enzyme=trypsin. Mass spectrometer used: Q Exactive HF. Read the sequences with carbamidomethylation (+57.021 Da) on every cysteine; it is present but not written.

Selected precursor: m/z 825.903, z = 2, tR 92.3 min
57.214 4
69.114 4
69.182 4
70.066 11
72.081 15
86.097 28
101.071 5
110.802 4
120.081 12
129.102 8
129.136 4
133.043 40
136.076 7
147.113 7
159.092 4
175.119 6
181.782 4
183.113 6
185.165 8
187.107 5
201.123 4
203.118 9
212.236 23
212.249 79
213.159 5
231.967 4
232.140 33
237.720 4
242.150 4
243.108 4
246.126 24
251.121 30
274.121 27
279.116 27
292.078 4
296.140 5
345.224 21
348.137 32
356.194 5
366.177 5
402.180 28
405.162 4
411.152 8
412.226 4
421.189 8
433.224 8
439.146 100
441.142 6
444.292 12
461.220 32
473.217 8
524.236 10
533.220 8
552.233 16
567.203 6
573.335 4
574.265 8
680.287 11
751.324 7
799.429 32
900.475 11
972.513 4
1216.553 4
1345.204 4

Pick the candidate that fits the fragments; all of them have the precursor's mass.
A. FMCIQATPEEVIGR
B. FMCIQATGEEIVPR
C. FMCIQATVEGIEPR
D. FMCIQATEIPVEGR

Choose A, FMCIQATPEEVIGR. Matches among the b and y ions: 12 for A, 8 for B, 8 for C and 9 for D.

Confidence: 0.99
Annotated peaks: 70.066 immonium P, 72.081 immonium V, 86.097 immonium L/I, 101.071 immonium Q, 120.081 immonium F, 133.043 immonium C(cam), 175.119 y1, 185.165 internal VI-CO, 213.159 internal VI, 232.140 y2, 242.150 internal IQ, 246.126 internal CI-CO, 251.121 a2, 274.121 internal CI, 279.116 b2, 292.078 internal MC, 345.224 y3, 402.180 internal CIQ, 405.162 internal MCI, 411.152 a3, 439.146 b3, 444.292 y4, 473.217 internal CIQA, 524.236 a4, 533.220 internal MCIQ, 552.233 b4, 573.335 y5, 680.287 b5, 751.324 b6, 799.429 y7, 900.475 y8